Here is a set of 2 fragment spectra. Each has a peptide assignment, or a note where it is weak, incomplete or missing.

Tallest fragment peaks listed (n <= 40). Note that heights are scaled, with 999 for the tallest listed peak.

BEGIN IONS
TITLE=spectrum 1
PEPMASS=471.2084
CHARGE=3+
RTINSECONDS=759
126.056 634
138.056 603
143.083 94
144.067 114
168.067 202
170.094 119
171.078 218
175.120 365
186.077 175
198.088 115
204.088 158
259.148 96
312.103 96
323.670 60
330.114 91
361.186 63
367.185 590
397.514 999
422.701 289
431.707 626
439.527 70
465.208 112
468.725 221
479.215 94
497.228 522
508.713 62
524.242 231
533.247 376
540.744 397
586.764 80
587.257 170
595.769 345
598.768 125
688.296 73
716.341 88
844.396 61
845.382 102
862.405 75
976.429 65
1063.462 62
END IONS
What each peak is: no assignments
Rank 1: unassigned

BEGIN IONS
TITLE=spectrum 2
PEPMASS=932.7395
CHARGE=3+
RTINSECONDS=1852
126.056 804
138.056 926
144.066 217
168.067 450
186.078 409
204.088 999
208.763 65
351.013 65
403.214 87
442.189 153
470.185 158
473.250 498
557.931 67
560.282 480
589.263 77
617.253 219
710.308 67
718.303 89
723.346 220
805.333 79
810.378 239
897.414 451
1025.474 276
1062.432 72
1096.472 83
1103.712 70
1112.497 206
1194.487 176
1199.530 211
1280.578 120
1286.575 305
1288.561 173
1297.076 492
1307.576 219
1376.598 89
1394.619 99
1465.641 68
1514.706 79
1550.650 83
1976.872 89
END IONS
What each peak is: 138.056 HexNAc fragment oxonium, 144.066 HexNAc fragment oxonium, 168.067 HexNAc-2H2O oxonium, 186.078 HexNAc-H2O oxonium, 204.088 HexNAc oxonium, 442.189 a4, 470.185 b4, 473.250 y4, 560.282 y5, 617.253 b5, 718.303 b6, 723.346 y6, 805.333 b7, 810.378 y7, 897.414 y8, 1025.474 y9, 1062.432 b10-H2O, 1112.497 y10, 1194.487 b12, 1199.530 y11, 1286.575 y12, 1297.076 Y0++, 1307.576 b13, 1376.598 b14-H2O, 1394.619 b14, 1550.650 b16-H2O, 1976.872 y20
Rank 1: SNMHFTSSSTGGLSSSQSSYSPSNR and O-linked sugar of composition HexNAc1 (+203.079 Da), position not fixed by the fragments 0.90

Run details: The proteins were cleaved with trypsin. Fragment spectra were generated by HCD and measured on Orbitrap Exploris 480.